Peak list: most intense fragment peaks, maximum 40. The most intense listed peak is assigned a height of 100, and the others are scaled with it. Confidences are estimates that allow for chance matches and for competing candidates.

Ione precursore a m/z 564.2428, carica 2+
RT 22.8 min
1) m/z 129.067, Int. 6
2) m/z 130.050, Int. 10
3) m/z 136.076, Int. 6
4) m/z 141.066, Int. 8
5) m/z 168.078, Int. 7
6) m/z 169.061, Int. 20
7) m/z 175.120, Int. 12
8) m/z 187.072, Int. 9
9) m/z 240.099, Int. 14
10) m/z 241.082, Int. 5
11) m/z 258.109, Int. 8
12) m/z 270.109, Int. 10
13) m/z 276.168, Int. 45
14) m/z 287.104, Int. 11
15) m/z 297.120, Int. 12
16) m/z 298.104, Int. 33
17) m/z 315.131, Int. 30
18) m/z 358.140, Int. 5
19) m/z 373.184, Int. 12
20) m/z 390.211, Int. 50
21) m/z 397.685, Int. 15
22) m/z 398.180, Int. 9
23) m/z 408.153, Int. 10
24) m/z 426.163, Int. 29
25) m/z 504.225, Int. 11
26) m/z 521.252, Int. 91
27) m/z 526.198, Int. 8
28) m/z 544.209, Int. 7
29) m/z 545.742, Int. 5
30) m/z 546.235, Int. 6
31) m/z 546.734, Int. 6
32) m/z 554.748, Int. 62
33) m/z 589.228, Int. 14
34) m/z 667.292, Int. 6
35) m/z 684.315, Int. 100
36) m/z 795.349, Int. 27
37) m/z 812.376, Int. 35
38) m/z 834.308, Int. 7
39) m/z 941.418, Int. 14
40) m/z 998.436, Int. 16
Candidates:
1. QGEQYMNTR selected as M+1 (tentative, 55%)
2. Q[Deamidated]GEQYMNTR (doubtful, 35%)
The extra dalton could be deamidation or an isotope peak.
Protein match: Inositol polyphosphate-5-phosphatase A (INPP5A, Q14642)
Labelled peaks (best match): 136.076 Y immonium; 168.078 b2-H2O; 169.061 b2-NH3; 175.120 y1; 187.072 GE internal; 240.099 EQ-H2O internal; 258.109 EQ internal; 276.168 y2; 297.120 b3-H2O; 298.104 b3-NH3; 315.131 b3; 373.184 y3-NH3; 390.211 y3; 397.685 y6-H2O 2+; 398.180 y6-NH3 2+; 426.163 b4-NH3; 504.225 y4-NH3; 521.252 y4; 554.748 prec-H2O 2+; 589.228 b5-NH3; 667.292 y5-NH3; 684.315 y5; 795.349 y6-NH3; 812.376 y6; 834.308 b7-NH3; 941.418 y7; 998.436 y8

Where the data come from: Sample source (organism): Homo sapiens. enzyme=trypsin. Precursor fragmentation: HCD.